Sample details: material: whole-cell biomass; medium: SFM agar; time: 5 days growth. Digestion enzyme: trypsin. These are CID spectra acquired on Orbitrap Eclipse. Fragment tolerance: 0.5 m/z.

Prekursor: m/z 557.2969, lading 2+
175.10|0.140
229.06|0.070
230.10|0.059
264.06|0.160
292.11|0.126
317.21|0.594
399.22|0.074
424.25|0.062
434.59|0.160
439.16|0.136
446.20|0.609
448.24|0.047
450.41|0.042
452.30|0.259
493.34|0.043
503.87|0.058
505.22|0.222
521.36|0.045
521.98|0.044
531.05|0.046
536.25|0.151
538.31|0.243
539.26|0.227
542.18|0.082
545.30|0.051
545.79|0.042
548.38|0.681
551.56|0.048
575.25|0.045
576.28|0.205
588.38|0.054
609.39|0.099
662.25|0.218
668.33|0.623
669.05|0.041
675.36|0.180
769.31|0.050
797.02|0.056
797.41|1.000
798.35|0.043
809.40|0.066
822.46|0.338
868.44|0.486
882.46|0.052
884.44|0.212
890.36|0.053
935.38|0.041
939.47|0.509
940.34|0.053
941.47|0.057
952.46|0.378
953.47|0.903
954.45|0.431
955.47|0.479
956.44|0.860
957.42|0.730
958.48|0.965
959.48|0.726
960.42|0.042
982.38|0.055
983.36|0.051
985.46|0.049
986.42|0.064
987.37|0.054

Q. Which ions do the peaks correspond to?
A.
ion	m/z
b(4)+	797.41
precursor-H2O++	548.38
b(3)+	668.33
y(4)+	446.20
y(3)+	317.21
b(6)+	939.47
b(5)+	868.44
b(1)+	452.30
y(6)+	662.25
y(1)+	175.10
y(2)-NH3+	229.06
a(1)+	424.25
b(6)+ isotope	940.34
y(5)+	575.25
b(2)-H2O+	521.36
b(4)+ isotope	798.35

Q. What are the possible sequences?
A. [TMTpro]-FSEEAAR (firm, 99%)

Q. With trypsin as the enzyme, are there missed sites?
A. Zero missed sites.